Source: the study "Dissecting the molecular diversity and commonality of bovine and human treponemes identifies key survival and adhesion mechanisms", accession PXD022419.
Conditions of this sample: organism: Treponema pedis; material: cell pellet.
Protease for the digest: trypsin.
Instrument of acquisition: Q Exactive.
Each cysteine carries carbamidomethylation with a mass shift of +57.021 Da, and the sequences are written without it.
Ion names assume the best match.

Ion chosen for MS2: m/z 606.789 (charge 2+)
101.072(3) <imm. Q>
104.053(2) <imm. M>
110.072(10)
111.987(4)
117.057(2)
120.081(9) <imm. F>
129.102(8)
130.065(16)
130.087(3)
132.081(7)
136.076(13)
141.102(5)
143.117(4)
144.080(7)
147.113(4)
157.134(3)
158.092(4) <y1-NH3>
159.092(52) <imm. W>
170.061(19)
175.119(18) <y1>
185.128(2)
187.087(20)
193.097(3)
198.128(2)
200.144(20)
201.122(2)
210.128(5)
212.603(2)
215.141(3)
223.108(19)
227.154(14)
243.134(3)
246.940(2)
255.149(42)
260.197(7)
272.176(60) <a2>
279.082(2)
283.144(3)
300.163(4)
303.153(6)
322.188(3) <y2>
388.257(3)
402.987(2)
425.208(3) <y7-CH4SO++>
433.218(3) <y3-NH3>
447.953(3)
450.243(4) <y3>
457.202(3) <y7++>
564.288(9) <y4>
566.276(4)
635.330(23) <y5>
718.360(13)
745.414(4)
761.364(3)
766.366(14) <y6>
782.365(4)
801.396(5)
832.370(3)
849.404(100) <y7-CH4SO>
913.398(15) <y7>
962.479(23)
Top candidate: WIM[Oxidation]MANQFR (0.75); else WIMM[Oxidation]ANQFR (0.20)
The peaks do not settle the modification site.
Measured neutral mass: 1211.563 Da